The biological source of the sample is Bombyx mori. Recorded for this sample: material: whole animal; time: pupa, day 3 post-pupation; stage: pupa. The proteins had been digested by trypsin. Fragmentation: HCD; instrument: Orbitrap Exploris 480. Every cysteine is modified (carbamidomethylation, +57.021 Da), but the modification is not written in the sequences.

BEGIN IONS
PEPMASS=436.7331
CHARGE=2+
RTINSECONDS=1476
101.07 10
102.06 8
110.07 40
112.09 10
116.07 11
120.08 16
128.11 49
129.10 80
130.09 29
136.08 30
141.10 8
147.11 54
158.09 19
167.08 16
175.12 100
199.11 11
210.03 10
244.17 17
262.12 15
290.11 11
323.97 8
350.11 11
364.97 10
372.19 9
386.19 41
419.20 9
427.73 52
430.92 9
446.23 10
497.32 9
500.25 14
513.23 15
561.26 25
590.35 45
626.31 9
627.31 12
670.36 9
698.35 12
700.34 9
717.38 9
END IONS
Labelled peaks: 175.12 = y1 | 446.23 = y4 | 561.26 = y5 | 627.31 = b5 | 698.35 = b6 | 158.09 = y1-NH3 | 700.34 = y6-NH3 | 128.11 = a1 | 670.36 = a6 | 427.73 = precursor-H2O^2+ | 102.06 = E immonium | 112.09 = R-NH3 immonium
Candidates, best first:
  (ac)-LRDEAAR | 0.55